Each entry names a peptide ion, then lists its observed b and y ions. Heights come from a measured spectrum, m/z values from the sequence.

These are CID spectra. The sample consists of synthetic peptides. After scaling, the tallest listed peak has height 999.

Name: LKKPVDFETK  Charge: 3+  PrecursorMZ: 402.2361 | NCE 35
121.597 1 b_2++
124.584 1 y_2++
147.113 60 y_1
189.105 5 y_3++
234.171 4 b_4++
242.186 114 b_2
248.160 350 y_2
262.639 103 y_4++
283.705 126 b_5++
320.153 16 y_5++
341.218 397 b_6++
369.687 10 y_6++
370.281 24 b_3
377.203 76 y_3
414.753 23 b_7++
418.213 95 y_7++
467.334 12 b_4
479.274 310 b_8++
482.261 999 y_8++
524.271 390 y_4
529.798 174 b_9++
546.308 824 y_9++
566.402 46 b_5
639.298 262 y_5
681.429 48 b_6
738.367 18 y_6
828.498 11 b_7
835.420 209 y_7
957.540 8 b_8
963.515 21 y_8

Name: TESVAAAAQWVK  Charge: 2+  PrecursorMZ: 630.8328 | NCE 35
231.098 218 b_2
246.181 70 y_2
318.130 75 b_3
387.219 24 y_7++
417.198 90 b_4
422.737 13 y_8++
432.261 392 y_3
472.272 10 y_9++
488.235 149 b_5
515.788 62 y_10++
559.272 153 b_6
560.319 458 y_4
580.309 13 y_11++
630.309 1 b_7
631.356 2 y_5
701.346 142 b_8
702.393 809 y_6
773.430 805 y_7
829.405 184 b_9
844.468 999 y_8
943.536 139 y_9
1015.484 113 b_10
1030.568 609 y_10
1114.553 396 b_11
1159.611 1 y_11

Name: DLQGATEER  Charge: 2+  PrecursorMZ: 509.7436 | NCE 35
175.119 23 y_1
229.118 178 b_2
267.630 1 y_4++
304.162 84 y_2
357.177 216 b_3
395.688 779 y_7++
414.198 86 b_4
433.204 115 y_3
452.230 29 y_8++
485.235 210 b_5
534.252 344 y_4
586.283 58 b_6
605.289 114 y_5
662.310 999 y_6
715.326 28 b_7
790.369 285 y_7
844.368 21 b_8

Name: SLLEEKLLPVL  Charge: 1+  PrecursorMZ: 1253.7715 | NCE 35
441.307 6 y_4
443.250 7 b_4
554.391 21 y_5
572.293 45 b_5
682.486 22 y_6
700.388 59 b_6
811.529 17 y_7
813.472 266 b_7
926.556 999 b_8
940.571 1 y_8
1023.608 24 b_9
1053.655 1 y_9
1122.677 145 b_10

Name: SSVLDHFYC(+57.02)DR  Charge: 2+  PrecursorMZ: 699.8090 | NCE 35
274.140 72 b_3
290.146 49 y_2
320.158 5 b_6++
387.224 41 b_4
393.693 11 b_7++
449.187 291 y_6++
450.177 182 y_3
475.224 8 b_8++
502.251 71 b_5
506.701 208 y_7++
555.240 51 b_9++
563.243 481 y_8++
612.753 999 b_10++
612.777 999 y_9++
613.240 999 y_4
639.310 233 b_6
656.293 171 y_10++
760.308 668 y_5
786.378 222 b_7
897.367 846 y_6
949.441 125 b_8
1012.394 627 y_7
1109.472 37 b_9
1125.478 217 y_8
1224.499 183 b_10
1224.547 183 y_9
1311.579 3 y_10

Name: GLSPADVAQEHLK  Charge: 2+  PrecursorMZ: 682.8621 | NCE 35
258.145 40 b_3
260.197 31 y_2
355.198 18 b_4
363.201 6 y_6++
397.256 53 y_3
426.235 16 b_5
470.248 43 y_8++
526.298 94 y_4
541.262 30 b_6
553.267 57 b_11++
554.293 999 y_10++
597.809 614 y_11++
640.330 101 b_7
654.351 186 y_12++
654.357 186 y_5
711.367 27 b_8
725.394 166 y_6
824.462 119 y_7
839.426 28 b_9
939.489 90 y_8
968.468 32 b_10
1010.527 106 y_9
1105.527 38 b_11
1107.579 145 y_10
1194.611 32 y_11
1218.611 61 b_12

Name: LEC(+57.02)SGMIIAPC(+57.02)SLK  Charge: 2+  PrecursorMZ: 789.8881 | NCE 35
243.134 13 b_2
260.197 6 y_2
347.229 23 y_3
394.720 1 y_7++
403.165 39 b_3
451.262 5 y_8++
490.197 11 b_4
507.260 14 y_4
516.783 1 y_9++
545.293 6 y_10++
547.218 54 b_5
588.809 8 y_11++
604.312 999 y_5
668.825 231 y_12++
675.349 830 y_6
678.259 144 b_6
733.346 31 y_13++
901.518 335 y_8
904.427 405 b_8
975.464 448 b_9
1032.558 68 y_9
1072.517 7 b_10
1089.579 88 y_10
1176.612 84 y_11
1232.547 16 b_11
1319.579 14 b_12
1336.642 45 y_12
1432.663 31 b_13

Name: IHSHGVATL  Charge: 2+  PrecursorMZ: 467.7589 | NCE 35
233.150 130 y_2
238.124 2 b_4++
251.150 111 b_2
299.171 1 y_6++
304.187 51 y_3
316.169 26 b_6++
338.182 34 b_3
351.688 95 b_7++
402.212 999 b_8++
403.255 141 y_4
411.217 391 y_8++
475.241 11 b_4
532.263 7 b_5
597.336 10 y_6
631.331 168 b_6
684.367 170 y_7
702.368 179 b_7
803.416 266 b_8
821.426 19 y_8